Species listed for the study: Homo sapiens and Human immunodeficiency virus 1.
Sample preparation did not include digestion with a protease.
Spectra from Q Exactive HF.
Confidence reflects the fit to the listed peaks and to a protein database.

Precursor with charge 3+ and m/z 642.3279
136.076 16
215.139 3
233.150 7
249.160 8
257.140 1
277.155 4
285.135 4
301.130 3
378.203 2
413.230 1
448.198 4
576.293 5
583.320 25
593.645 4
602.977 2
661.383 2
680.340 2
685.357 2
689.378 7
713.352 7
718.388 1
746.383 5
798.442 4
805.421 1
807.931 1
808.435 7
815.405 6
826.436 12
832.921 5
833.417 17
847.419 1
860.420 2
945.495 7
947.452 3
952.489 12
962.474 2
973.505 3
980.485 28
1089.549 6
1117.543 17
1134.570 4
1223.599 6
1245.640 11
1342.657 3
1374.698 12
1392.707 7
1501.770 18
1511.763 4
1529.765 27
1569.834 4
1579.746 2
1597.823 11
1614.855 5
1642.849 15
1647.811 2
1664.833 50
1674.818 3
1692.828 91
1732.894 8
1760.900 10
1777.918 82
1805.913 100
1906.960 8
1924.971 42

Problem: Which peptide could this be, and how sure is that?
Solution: LPRTDYSFHKFHYLT, probability 0.99

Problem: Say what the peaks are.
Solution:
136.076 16 immonium Y
215.139 3 y2-H2O
233.150 7 y2
249.160 8 int. YL-CO
257.140 1 int. FH-CO
277.155 4 int. YL
285.135 4 int. FH
301.130 3 int. HY
378.203 2 y3-H2O
413.230 1 int. FHK
448.198 4 int. FHY
576.293 5 int. KFHY
583.320 25 b5
593.645 4 unknown
602.977 2 unknown
661.383 2 unknown
680.340 2 y5
685.357 2 unknown
689.378 7 unknown
713.352 7 unknown
718.388 1 a6
746.383 5 b6
798.442 4 unknown
805.421 1 a7
807.931 1 unknown
808.435 7 y6
815.405 6 b7-H2O
826.436 12 unknown
832.921 5 unknown
833.417 17 b7
847.419 1 unknown
860.420 2 unknown
945.495 7 y7
947.452 3 unknown
952.489 12 a8
962.474 2 b8-H2O
973.505 3 unknown
980.485 28 b8
1089.549 6 a9
1117.543 17 b9
1134.570 4 unknown
1223.599 6 unknown
1245.640 11 b10
1342.657 3 y10
1374.698 12 b11-H2O
1392.707 7 b11
1501.770 18 a12
1511.763 4 b12-H2O
1529.765 27 b12
1569.834 4 unknown
1579.746 2 unknown
1597.823 11 unknown
1614.855 5 unknown
1642.849 15 unknown
1647.811 2 unknown
1664.833 50 a13
1674.818 3 b13-H2O
1692.828 91 b13
1732.894 8 unknown
1760.900 10 unknown
1777.918 82 a14
1805.913 100 b14
1906.960 8 unknown
1924.971 42 prec

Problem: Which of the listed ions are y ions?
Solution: y2, y5, y6, y7 and y10.

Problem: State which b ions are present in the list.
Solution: b5, b6, b7, b8, b9, b10, b11, b12, b13 and b14.